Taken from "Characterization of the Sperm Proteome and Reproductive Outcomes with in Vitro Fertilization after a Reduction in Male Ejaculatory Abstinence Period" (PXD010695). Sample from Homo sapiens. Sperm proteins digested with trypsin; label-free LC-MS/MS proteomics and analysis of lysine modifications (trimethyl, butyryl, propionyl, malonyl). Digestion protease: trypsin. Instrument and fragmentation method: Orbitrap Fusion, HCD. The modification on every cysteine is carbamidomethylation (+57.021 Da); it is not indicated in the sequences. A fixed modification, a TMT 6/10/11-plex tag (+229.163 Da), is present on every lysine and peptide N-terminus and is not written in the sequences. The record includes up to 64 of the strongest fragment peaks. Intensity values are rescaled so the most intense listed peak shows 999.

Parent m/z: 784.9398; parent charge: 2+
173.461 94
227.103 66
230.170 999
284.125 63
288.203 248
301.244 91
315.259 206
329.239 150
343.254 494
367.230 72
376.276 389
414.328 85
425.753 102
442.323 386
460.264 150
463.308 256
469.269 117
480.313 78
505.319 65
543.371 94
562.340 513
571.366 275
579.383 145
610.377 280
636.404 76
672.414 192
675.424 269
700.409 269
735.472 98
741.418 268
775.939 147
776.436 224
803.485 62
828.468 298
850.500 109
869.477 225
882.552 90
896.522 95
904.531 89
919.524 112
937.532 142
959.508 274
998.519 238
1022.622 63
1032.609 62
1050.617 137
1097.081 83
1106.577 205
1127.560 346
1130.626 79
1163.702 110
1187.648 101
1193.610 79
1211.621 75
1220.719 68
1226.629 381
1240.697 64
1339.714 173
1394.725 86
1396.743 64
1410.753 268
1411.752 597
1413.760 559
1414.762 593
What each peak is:
230.17: tag ion
343.25: b1
376.28: y1
442.32: b2
1226.63: y8
1127.56: y7
828.47: b5
610.38: y3
571.37: b3
959.51: b6
700.41: b4
741.42: y4
463.31: y2
998.52: y6
869.48: y5
776.44: precursor-17^2
315.26: a1
1106.58: b7
672.41: a4
775.94: precursor-18^2
543.37: a3
414.33: a2
1193.61: b8
Top candidate: LVEEQMFSK
Estimated probability: 0.99
Modifications: only the fixed ones | Formula: C65[13C]8H119N13[15N]2O20S | Calculated mass: 1567.8686 Da | Explained intensity: 51% | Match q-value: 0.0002 | Protein match: Cilia- and flagella-associated protein 53 (CFAP53, Q96M91) | Residues: 195-203 | Taxon: Homo sapiens | Precursor neutral mass: 1567.865 Da | Order taken from the database: none